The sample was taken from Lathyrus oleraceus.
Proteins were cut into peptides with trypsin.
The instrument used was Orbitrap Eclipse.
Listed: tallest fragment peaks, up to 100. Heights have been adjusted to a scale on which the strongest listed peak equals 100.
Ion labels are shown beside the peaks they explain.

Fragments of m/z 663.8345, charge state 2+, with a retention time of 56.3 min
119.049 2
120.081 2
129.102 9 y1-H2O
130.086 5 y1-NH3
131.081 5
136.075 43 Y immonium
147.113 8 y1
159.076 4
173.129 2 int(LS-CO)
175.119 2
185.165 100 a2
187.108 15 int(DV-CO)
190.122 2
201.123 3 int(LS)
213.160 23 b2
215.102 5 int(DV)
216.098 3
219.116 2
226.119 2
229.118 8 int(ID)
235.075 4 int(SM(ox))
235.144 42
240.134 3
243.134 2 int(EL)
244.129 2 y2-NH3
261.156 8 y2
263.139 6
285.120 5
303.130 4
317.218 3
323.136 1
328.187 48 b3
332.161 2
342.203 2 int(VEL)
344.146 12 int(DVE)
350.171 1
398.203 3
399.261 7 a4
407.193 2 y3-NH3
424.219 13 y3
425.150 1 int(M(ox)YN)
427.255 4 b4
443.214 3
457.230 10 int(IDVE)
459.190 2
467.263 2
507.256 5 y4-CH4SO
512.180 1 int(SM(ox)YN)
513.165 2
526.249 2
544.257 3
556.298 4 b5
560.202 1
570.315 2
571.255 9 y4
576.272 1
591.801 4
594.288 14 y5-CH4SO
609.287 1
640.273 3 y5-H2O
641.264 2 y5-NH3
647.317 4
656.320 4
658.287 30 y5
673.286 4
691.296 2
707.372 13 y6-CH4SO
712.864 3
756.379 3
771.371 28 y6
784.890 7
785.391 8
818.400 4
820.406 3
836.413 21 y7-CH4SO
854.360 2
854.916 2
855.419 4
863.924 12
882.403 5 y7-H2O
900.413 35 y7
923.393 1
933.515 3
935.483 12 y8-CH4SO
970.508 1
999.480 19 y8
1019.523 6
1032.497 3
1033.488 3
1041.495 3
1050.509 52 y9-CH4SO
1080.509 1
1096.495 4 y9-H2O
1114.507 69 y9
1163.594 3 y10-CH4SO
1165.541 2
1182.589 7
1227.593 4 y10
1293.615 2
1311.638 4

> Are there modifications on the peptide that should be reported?
Yep: oxidation on M8.

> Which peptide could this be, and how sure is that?
#1 VIDVELSM(ox)YNK, 0.99

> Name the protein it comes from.
RRM domain-containing protein (KIW84_051668, A0A9D4WMP7, Pisum sativum), residues 122 to 132.

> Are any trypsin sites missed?
None.

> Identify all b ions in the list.
b2, b3, b4 and b5.